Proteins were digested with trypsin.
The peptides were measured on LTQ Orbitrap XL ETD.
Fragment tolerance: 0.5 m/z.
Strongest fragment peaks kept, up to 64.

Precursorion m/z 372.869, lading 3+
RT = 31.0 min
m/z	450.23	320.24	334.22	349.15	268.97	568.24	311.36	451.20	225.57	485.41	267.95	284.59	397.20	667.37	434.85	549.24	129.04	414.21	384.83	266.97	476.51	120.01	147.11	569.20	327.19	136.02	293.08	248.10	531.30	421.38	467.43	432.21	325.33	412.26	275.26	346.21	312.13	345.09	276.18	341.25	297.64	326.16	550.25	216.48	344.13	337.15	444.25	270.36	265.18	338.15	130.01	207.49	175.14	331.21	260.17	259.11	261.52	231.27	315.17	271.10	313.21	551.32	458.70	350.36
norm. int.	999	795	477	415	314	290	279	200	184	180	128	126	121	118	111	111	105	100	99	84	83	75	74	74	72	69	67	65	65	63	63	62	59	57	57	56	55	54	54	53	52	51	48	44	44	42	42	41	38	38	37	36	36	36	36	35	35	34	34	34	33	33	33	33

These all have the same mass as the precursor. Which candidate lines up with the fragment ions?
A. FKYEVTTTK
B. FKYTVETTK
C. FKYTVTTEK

FKYEVTTTK, choice A. Ion matches (b and y): 17 for A, 11 for B and 6 for C.

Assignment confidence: confident
Interpreted peaks: 147.11: y1 +K, 349.15: y3 +TT, 450.23: y4 +T, 225.57: y4²⁺, 549.24: y5 +V, 485.41: y8²⁺ +KYE, 568.24: b4, 284.59: b4²⁺, 667.37: b5 +V, 334.22: b5²⁺, 384.83: b6²⁺ +T, 129.04: y1-H2O, 259.11: b2-NH3, 136.02: Imm-Y, 451.20: y4 isotope, 569.20: b4 isotope